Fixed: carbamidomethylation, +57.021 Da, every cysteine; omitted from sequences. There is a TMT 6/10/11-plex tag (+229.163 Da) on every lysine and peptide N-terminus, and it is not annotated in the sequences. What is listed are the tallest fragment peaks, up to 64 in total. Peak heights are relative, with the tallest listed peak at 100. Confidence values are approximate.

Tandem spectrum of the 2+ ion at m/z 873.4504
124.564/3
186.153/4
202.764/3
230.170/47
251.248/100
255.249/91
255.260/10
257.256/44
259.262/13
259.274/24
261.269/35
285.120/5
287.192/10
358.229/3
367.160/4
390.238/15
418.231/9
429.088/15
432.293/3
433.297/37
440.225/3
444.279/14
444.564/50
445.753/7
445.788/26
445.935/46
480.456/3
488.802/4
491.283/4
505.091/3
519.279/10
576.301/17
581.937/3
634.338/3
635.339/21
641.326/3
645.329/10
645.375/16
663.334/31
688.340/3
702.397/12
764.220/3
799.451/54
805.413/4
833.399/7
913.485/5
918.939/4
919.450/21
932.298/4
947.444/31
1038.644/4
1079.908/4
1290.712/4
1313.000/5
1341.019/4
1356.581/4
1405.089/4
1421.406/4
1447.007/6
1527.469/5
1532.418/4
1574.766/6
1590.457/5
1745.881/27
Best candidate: GMTGSP[Oxidation]GNPGPDGK, 99%
Modified residues: oxidation on P6
Molecular formula: C67[13C]8H122N18[15N]2O25S
Explained intensity: 39%
Stretches of unproven order: P6-G7, P11-D12, G13-K14
Peaks accounted for: [(230.170, "tag ion"), (285.120, "int P[Oxidation]GN"), (287.192, "b1"), (367.160, "int PGPD"), (390.238, "a2"), (418.231, "b2"), (433.297, "y2"), (491.283, "a3"), (519.279, "b3"), (576.301, "b4"), (635.339, "a5"), (645.375, "y4"), (663.334, "b5"), (702.397, "y5"), (799.451, "y6"), (833.399, "b7"), (913.485, "y7"), (919.450, "a8"), (947.444, "b8"), (1745.881, "precursor")]

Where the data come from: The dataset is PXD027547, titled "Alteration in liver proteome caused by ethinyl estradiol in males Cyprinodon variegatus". Sample source (organism): Cyprinodon variegatus. Recorded for this sample: run type: fraction series; material: liver; sex: male; TMT mix: 5 ethinyl estradiol 100 ng/L pools and 5 solvent control (DMSO) pools; time: 7 days exposure. The peptides come from proteins digested with trypsin. Instrument used: LTQ Orbitrap Elite.